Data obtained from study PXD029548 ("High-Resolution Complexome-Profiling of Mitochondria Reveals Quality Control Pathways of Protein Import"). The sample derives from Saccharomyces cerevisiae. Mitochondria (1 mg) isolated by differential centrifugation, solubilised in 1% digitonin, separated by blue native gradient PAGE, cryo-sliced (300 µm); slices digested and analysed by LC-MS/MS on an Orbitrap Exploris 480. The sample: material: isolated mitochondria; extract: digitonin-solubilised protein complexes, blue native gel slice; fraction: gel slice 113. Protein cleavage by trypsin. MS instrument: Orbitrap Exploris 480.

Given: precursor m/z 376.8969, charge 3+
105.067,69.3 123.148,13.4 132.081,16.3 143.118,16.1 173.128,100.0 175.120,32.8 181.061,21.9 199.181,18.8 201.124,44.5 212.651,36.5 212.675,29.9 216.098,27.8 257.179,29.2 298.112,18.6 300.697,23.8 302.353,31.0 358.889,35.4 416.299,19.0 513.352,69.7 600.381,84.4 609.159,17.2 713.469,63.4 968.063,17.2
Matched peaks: int. SL-CO (173.128), y1 (175.120), int. SL (201.124), b2 (216.098), y4(2+) (257.179), y5(2+) (300.697), y3 (416.299), y4 (513.352), y5 (600.381), y6 (713.469)
Candidate: SQSLLSPLKR (0.99)
Mass error: +2.3 ppm
Intensity explained: 59%
Bonds covered: 6 of 9
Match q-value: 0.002
Protein match: Large ribosomal subunit protein uL22m (MRPL22, P53881)
Residues: 109-118
Order not fixed by the main ion series: S1-Q2, S3-L4, L8-K9